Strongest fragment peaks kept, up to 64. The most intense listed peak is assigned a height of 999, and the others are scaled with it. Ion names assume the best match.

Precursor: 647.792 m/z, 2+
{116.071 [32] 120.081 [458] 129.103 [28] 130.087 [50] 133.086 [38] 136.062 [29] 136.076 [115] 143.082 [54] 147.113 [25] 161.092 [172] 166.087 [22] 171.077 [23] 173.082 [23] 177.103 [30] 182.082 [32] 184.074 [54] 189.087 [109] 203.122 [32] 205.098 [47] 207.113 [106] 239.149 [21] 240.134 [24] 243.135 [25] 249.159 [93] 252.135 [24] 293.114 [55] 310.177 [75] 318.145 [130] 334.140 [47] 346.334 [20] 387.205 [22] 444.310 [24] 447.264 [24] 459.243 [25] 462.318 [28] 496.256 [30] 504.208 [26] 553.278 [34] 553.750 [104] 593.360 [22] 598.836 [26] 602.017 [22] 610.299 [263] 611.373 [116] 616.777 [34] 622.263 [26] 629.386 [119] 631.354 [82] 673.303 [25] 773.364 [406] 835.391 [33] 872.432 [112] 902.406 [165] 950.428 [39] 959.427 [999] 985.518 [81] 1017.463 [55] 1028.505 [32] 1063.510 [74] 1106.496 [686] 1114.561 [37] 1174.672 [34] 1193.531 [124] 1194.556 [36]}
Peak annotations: 147.113 [y1]; 310.177 [y2]; 496.256 [y3]; 553.278 [y4]; 610.299 [y5]; 773.364 [y6]; 902.406 [y7]; 959.427 [y8]; 1106.496 [y9]; 553.750 [y9++]; 1193.531 [y10]; 189.087 [b2]; 129.103 [y1-H2O]; 130.087 [y1-NH3]; 171.077 [b2-H2O]; 318.145 [b3-H2O]; 504.208 [b5-H2O]; 161.092 [a2]; 177.103 [internal FG-CO]; 205.098 [internal FG]; 293.114 [internal EY]; 334.140 [internal FGE]; 120.081 [immonium F]; 136.076 [immonium Y]
Candidate peptides:
  TSFGEYGGWYK: 0.99
Molecular formula: C62H79N13O18
Theoretical neutral mass: 1293.5666 Da
Matched intensity: 70%
Cleavages seen: 10 of 10
From protein: Kinesin light chain 1 (KLC1, Q07866)
Residues: 444-454

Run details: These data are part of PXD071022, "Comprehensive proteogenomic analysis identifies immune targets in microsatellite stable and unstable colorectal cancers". Taxonomy: Homo sapiens. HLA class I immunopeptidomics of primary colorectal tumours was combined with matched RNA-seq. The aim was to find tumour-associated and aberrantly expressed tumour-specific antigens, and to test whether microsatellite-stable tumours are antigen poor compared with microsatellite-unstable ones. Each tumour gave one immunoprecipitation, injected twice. Sample details: material: primary tumor tissue (colon); clinical group: gastrointestinal stromal tumor; extract: HLA class I peptides (W6/32 immunoprecipitation). Protease digestion: not performed. The measurements were made on Orbitrap Ascend.